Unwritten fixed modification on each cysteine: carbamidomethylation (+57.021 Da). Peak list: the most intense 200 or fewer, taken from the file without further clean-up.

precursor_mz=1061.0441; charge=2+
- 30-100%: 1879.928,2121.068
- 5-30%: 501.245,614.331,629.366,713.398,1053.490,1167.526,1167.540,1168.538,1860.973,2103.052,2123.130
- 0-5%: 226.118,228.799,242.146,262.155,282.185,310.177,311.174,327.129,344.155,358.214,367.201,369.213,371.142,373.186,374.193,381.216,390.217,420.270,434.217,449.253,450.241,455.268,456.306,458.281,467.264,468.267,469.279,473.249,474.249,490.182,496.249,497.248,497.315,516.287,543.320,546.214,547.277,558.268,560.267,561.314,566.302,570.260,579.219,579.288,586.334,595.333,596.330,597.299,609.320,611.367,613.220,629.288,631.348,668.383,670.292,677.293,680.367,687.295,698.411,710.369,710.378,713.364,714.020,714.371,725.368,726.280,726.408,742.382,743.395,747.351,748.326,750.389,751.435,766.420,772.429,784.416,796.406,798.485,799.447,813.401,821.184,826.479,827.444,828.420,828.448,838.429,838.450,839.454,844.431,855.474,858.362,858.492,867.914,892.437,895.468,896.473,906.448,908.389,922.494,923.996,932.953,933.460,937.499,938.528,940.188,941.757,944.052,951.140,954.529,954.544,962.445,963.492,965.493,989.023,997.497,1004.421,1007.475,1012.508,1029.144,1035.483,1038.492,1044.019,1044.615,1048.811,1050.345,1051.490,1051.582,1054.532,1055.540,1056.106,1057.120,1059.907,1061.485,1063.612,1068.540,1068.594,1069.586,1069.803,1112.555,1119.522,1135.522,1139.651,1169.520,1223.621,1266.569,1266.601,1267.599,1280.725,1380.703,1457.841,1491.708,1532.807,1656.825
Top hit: QIPQFQLVNPDMTLEGYK, very strong, 99%
Mods: none | Formula: C96H149N23O29S | Theoretical neutral mass: 2120.0612 Da | Share of listed intensity explained: 55% | Bond coverage: 12 of 17 | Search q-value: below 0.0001 | Protein: Heme A synthase (ctaA, B8H551) | Location: 70-87 | Protein's organism: Caulobacter vibrioides | Precursor neutral mass: 2120.074 Da
Fragment matches:
242.146 b2
310.177 y2
311.174 internal-VNP
327.129 internal-NPD
367.201 y3
373.186 internal-PQF
374.193 internal-PQF iso1
449.253 b4-H2O
450.241 b4-NH3
467.264 b4
496.249 y4
497.248 y4 iso1
501.245 internal-PQFQ
586.334 a5
596.330 b5-H2O
597.299 b5-NH3
609.320 y5
614.331 b5
710.369 y6
713.398 internal-PQFQLV
725.368 b6-NH3
742.382 b6
838.450 b7-NH3
839.454 b7-NH3 iso1
855.474 b7
937.499 b8-NH3
954.544 b8
1035.483 y9-H2O
1053.490 y9
1068.594 b9
1167.540 y10
1168.538 y10 iso1
1266.601 y11
1267.599 y11 iso1
1879.928 y16
2121.068 precursor
Likely interfering peptide: FLPALSPATLQSESLGQSFK/2 at m/z 1061.06, with b3 358.214, y3 381.216, b6 629.366, b11 1139.651, y11 1223.621, y18 1860.973

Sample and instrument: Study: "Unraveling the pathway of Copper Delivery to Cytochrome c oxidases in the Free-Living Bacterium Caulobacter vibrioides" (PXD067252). Source organism: Caulobacter vibrioides NA1000. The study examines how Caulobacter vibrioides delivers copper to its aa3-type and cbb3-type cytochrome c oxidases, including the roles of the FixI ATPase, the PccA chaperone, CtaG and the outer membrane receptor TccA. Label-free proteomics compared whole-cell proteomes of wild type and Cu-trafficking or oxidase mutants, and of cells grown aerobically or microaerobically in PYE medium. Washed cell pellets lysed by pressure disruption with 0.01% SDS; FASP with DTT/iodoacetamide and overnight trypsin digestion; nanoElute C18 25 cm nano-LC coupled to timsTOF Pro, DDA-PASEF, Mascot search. The digestion used trypsin. Analysis was carried out on timsTOF Pro.